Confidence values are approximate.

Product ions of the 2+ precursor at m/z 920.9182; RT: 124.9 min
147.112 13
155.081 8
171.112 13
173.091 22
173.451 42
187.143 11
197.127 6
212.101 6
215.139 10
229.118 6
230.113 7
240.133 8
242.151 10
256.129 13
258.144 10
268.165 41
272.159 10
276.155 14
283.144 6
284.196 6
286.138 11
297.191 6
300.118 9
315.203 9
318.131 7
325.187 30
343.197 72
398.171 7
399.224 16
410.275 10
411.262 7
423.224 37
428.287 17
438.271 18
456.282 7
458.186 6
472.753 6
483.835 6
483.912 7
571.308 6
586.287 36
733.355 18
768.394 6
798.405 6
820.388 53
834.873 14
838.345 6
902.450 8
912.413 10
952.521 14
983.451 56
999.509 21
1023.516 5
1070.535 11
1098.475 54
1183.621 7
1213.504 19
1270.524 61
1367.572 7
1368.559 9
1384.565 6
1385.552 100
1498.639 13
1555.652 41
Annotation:
y1+: 147.11
b2-H2O+: 155.08
int IG: 171.11
b2+: 173.09
int TI-CO: 187.14
int TI-H2O: 197.13
int TI: 215.14
int ID: 229.12
y2-H2O+: 258.14
b3-H2O+: 268.17
int TIG: 272.16
y2+: 276.16
int IGI: 284.20
int GID: 286.14
a4+: 315.20
b4-H2O+: 325.19
b4+: 343.20
int YSF: 398.17
int IGID: 399.22
y3+: 423.22
a5+: 428.29
b5-H2O+: 438.27
b5+: 456.28
b6+: 571.31
y4+: 586.29
y5+: 733.36
y6+: 820.39
y14++: 834.87
y7+: 983.45
y8+: 1098.48
y9+: 1213.50
y10+: 1270.52
y11+: 1385.55
y12+: 1498.64
y13+: 1555.65
Candidate: ATIGIDGDN[Deamidated]YSFYFEK
Match probability: 99%
Also possible: none found
Molecular formula: C85H117N17O29
Calculated monoisotopic mass: 1839.8203 Da
Error: +0.8 ppm
Share of listed intensity explained: 76%
Backbone bonds with an ion: 14 of 15
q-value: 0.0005
Order not fixed by the main ion series: A1-T2

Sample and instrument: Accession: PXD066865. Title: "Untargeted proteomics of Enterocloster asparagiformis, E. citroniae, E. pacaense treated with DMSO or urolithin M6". Sample details: material: cell lysate; treatment: vehicle (DMSO); time: 4 h. The peptides come from proteins digested with trypsin. Tandem mass spectra were obtained on Orbitrap Fusion.